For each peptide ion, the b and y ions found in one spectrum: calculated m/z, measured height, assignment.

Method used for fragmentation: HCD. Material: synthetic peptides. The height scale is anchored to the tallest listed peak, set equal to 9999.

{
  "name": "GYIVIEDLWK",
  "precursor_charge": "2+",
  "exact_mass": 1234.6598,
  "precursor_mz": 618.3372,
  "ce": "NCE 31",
  "mass_to_charge": [147.113, 221.092, 333.192, 334.176, 433.245, 446.276, 561.303, 690.346, 803.430, 902.498, 1015.582, 1089.562],
  "rel_int": [1100, 4599, 3000, 4599, 1400, 1000, 2400, 3300, 8100, 9999, 2900, 300],
  "label": ["y1", "b2", "y2", "b3", "b4", "y3", "y4", "y5", "y6", "y7", "y8", "b9"]
}

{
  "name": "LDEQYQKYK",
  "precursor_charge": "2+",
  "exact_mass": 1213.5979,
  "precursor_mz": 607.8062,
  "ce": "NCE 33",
  "mass_to_charge": [147.113, 229.118, 310.176, 358.161, 429.229, 438.271, 486.219, 493.751, 551.264, 566.330, 649.283, 729.393, 777.341, 857.452, 905.436, 986.494, 1068.500, 1101.521],
  "rel_int": [5000, 8100, 6098, 2099, 900, 5400, 1600, 3501, 7402, 3501, 1100, 9999, 800, 4099, 300, 5898, 1000, 6899],
  "label": ["y1", "b2", "y2", "b3", "y6²⁺", "y3", "b4", "y7²⁺", "y8²⁺", "y4", "b5", "y5", "b6", "y6", "b7", "y7", "b8", "y8"]
}

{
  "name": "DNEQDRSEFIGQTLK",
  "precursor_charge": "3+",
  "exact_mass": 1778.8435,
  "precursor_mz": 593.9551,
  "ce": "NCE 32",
  "mass_to_charge": [147.113, 230.077, 260.197, 330.208, 359.120, 361.245, 489.303, 546.325, 589.830, 647.344, 659.409, 711.373, 775.894, 806.477, 832.916, 845.338, 935.520, 974.381, 1022.552, 1121.449, 1291.555],
  "rel_int": [1500, 2800, 1300, 400, 900, 1500, 400, 9999, 1400, 2800, 3899, 3999, 4599, 2700, 100, 300, 300, 2199, 300, 1300, 200],
  "label": ["y1", "b2", "y2", "y6²⁺", "b3", "y3", "y4", "y5", "y10²⁺", "y11²⁺", "y6", "y12²⁺", "y13²⁺", "y7", "y14²⁺", "b7", "y8", "b8", "y9", "b9", "b11"]
}